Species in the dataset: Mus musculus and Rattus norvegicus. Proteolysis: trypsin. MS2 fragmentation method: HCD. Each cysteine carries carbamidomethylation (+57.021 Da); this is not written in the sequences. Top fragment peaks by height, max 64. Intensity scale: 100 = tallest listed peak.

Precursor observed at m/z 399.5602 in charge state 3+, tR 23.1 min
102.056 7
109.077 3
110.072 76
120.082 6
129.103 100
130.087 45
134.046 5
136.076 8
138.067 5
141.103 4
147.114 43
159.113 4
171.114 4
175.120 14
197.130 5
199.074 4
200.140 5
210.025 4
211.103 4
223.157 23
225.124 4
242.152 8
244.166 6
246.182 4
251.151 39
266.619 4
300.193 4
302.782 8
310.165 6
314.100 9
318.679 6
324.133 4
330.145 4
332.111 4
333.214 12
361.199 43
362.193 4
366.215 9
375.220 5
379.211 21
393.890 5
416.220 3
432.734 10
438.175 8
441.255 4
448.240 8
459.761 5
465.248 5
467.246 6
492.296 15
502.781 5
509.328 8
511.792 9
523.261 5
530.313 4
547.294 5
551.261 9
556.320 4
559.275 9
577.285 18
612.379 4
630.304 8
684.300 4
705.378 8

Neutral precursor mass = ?
The neutral mass is 1195.659 Da, from (m/z − 1.00728) × 3.

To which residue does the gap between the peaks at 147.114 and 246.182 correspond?
Measured gap 99.068 versus residue mass 99.068: a match to valine (V).

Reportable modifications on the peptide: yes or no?
No, there is none to report.

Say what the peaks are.
| m/z | ion |
|---|---|
| 147.114 | y1 +K |
| 246.182 | y2 +V |
| 333.214 | y3 +S |
| 448.240 | y4 +D |
| 577.285 | y5 +E |
| 705.378 | y6 +K |
| 530.313 | y9^2+ +LQL |
| 251.151 | b2 +HL |
| 379.211 | b3 +Q |
| 492.296 | b4 +L |
| 375.220 | b6^2+ +KE |
| 432.734 | b7^2+ +D |
| 129.103 | y1-H2O |
| 130.087 | y1-NH3 |
| 559.275 | y5-H2O |
| 465.248 | y8-NH3^2+ |
| 361.199 | b3-H2O |
| 366.215 | b6-H2O^2+ |
| 467.246 | b8-H2O^2+ |
| 223.157 | a2 |
| 393.890 | p-NH3^3+ |
| 242.152 | LQ internal |
| 314.100 | EDS-H2O internal |
| 332.111 | EDS internal |
| 102.056 | E immonium |
| 110.072 | H immonium |

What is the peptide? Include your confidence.
HLQLKEDSVK - 99%

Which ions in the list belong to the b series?
b2, b3, b4, b6 and b7.

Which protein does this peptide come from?
Atlastin-1 (Atl1, Q6PST4, Rattus norvegicus), residues 391 to 400.